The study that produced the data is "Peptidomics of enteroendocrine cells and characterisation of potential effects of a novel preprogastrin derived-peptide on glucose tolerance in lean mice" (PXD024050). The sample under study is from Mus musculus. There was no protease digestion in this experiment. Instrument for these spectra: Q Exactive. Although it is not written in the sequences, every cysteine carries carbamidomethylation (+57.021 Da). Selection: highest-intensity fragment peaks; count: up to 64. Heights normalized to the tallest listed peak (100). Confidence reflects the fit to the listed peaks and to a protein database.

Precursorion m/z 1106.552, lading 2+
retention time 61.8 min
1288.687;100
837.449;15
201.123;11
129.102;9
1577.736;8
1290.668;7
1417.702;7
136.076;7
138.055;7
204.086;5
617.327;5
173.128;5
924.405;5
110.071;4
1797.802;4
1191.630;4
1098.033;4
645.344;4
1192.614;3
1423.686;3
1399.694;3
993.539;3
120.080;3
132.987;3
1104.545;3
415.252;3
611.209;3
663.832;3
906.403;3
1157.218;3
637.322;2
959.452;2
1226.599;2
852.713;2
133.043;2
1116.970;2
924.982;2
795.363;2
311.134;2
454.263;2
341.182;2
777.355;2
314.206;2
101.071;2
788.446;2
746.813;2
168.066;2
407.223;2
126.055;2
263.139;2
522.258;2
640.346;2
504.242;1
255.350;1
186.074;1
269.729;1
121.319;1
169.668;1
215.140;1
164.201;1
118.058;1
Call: SLLTGYCEPPTGVSLREGLY (almost certain, 99%)
Molecular formula: C98H154N24O32S; Matched intensity: 68%; From protein: Cytochrome c1, heme protein, mitochondrial (Cyc1, Q9D0M3); Position in protein: 213-232; Observed mass: 2211.089 Da
Interpreted peaks: {"immonium C(cam)": 133.04, "immonium Y": 136.08, "a_2": 173.13, "b_2": 201.12, "int LT": 215.14, "b_3": 314.21, "b_4": 415.25, "b_5-H2O": 454.26, "b_6-H2O": 617.33, "y_5": 637.32, "b_7-H2O": 777.36, "b_7": 795.36, "y_7": 837.45, "b_8-H2O": 906.40, "b_8": 924.41, "b_18++": 959.45, "y_9": 993.54, "precursor-NH3++": 1098.03, "y_11": 1191.63, "y_12": 1288.69, "y_13-H2O": 1399.69, "y_13": 1417.70, "y_14": 1577.74, "y_16": 1797.80}